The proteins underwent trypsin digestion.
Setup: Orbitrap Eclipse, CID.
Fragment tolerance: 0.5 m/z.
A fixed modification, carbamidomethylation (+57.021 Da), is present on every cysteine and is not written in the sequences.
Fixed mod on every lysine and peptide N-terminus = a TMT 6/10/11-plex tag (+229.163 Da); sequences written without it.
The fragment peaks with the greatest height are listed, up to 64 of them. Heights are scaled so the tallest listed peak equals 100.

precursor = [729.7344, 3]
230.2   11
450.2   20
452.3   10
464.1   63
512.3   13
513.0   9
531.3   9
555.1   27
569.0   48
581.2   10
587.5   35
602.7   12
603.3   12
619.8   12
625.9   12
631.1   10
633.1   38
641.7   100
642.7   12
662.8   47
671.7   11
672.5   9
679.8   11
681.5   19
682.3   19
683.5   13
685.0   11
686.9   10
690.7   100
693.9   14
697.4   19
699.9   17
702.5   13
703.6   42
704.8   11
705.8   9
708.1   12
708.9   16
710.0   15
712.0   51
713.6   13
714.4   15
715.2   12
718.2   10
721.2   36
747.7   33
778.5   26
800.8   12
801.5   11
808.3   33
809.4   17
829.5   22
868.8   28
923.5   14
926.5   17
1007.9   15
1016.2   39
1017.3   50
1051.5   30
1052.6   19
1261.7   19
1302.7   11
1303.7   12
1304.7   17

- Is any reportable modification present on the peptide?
  No, none.

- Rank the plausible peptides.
  KPQNPIQDNLENYR (prob. 0.99)

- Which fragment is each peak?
  y3+ at 452.3; b4++ at 464.1; b5++ at 512.3; b6++ at 569.0; y4+ at 581.2; b1+ at 587.5; b7++ at 633.1; b8-H2O++ at 681.5; b8++ at 690.7; b9++ at 747.7; y13++ at 800.8; y6+ at 808.3; y6+ isotope at 809.4; b11++ at 868.8; y7+ at 923.5; b4+ at 926.5; y8+ at 1051.5; y8+ isotope at 1052.6; y10+ at 1261.7